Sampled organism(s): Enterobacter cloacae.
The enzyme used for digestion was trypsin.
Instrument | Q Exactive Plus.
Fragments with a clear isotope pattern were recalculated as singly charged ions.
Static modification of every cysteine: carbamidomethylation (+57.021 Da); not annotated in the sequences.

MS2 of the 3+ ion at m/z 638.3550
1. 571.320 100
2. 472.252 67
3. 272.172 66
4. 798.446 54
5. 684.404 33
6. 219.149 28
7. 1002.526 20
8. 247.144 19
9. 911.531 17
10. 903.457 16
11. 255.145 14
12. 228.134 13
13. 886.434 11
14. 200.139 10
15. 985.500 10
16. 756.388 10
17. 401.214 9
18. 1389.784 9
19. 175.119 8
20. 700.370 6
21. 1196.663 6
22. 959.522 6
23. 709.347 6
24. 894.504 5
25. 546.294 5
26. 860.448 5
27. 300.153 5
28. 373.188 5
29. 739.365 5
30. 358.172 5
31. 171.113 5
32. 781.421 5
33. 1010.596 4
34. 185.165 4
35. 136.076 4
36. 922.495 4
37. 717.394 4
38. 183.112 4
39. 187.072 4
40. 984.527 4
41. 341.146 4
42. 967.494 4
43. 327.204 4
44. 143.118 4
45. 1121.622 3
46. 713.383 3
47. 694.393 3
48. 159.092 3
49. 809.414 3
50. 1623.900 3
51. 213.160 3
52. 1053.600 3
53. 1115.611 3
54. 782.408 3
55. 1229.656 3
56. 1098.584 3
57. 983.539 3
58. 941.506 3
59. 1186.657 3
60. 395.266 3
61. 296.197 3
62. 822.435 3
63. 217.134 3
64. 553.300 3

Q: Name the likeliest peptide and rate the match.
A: FVLGEK[Carbamyl]GEVLNIVAEPR, 90%

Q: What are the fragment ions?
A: 143.118 internal LG-CO, 171.113 internal LG, 175.119 y_1+, 185.165 internal VL-CO, 187.072 internal GE, 200.139 internal LN-CO, 213.160 internal VL, 219.149 a_2+, 228.134 internal LN, 247.144 b_2+, 255.145 y_2-NH3+, 272.172 y_2+, 300.153 internal LGE, 327.204 internal VLN, 358.172 internal GEK[Carbamyl], 401.214 y_3+, 472.252 y_4+, 546.294 b_5+, 571.320 y_5+, 684.404 y_6+, 700.370 b_6-NH3+, 717.394 b_6+, 781.421 y_7-NH3+, 798.446 y_7+, 886.434 b_8-NH3+, 894.504 y_8-NH3+, 903.457 b_8+, 911.531 y_8+, 985.500 b_9-NH3+, 1002.526 b_9+, 1010.596 y_9+, 1098.584 b_10-NH3+, 1115.611 b_10+, 1121.622 y_10-H2O+, 1196.663 y_11+, 1229.656 b_11+

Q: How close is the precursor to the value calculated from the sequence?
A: +0.7 ppm, based on a calculated m/z of 638.3545.

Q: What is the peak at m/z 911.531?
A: The m/z 911.531 peak is y_8+, meaning the last 8 residues (LNIVAEPR), charge 1+.